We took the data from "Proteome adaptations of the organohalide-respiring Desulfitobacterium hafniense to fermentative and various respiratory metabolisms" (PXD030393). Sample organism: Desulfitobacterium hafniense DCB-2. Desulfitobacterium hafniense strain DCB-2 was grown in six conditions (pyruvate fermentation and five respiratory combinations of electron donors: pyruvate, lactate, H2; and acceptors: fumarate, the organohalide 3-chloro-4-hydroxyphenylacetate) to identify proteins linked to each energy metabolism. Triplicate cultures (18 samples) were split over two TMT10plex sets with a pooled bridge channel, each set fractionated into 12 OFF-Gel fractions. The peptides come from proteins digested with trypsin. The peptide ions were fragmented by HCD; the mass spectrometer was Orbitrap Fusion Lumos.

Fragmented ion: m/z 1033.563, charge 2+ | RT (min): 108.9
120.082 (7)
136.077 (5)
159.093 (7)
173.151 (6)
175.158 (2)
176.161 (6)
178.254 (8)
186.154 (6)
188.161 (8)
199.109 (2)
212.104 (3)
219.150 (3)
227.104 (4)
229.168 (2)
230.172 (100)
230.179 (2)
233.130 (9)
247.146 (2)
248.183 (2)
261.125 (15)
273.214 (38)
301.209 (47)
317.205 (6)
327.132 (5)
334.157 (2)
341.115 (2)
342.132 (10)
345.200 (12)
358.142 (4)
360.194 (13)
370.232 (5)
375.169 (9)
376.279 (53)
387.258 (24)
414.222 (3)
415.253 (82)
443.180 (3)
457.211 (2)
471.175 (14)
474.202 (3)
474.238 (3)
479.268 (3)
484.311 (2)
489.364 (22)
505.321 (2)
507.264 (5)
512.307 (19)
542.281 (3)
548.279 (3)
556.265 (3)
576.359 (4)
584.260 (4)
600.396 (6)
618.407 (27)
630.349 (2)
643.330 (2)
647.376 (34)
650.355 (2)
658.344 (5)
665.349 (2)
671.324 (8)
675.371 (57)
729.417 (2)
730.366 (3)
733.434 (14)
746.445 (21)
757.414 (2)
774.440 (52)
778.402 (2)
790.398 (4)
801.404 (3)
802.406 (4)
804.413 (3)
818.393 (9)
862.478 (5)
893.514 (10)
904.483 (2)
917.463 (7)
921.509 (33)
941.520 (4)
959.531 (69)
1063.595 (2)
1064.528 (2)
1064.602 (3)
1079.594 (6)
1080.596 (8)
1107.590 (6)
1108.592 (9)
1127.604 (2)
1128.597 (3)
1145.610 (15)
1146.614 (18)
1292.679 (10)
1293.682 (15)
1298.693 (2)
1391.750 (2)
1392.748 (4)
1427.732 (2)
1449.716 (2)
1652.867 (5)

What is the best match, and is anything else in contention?
(tmt)-ANPYVFWPEDEIK(tmt) [0.99]

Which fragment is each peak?
mz,ion
120.082,imm(F)
136.077,imm(Y)
159.093,imm(W)
199.109,int(PE-CO)
212.104,int(NP)
219.150,int(VF-CO)
227.104,int(PE)
230.172,intact tag
233.130,int(PY-CO)
247.146,int(VF)
261.125,int(PY)
273.214,a_1
301.209,b_1
334.157,int(FW)
342.132,int(PED)
360.194,int(PYV)
375.169,int(NPY)
376.279,y_1
387.258,a_2
415.253,b_2
471.175,int(PEDE)
474.238,int(NPYV)
484.311,a_3
489.364,y_2
507.264,int(PYVF)
512.307,b_3
584.260,int(PEDEI)
600.396,y_3-H2O
618.407,y_3
647.376,a_4
658.344,b_4-NH3
675.371,b_4
733.434,y_4
746.445,a_5
757.414,b_5-NH3
774.440,b_5
790.398,int(PYVFWP)
862.478,y_5
893.514,a_6
904.483,b_6-NH3
921.509,b_6
941.520,y_6-H2O
959.531,y_6
1079.594,a_7
1107.590,b_7
1127.604,y_7-H2O
1128.597,y_7-H2O isotope
1145.610,y_7
1146.614,y_7 isotope
1292.679,y_8
1293.682,y_8 isotope
1391.750,y_9

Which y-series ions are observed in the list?
y1, y2, y3, y4, y5, y6, y7, y8 and y9.

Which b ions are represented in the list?
b1, b2, b3, b4, b5, b6 and b7.

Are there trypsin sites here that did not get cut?
Count: 0.

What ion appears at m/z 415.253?
m/z 415.253 is labelled b_2, which refers to the first 2 residues (AN), charge 1+.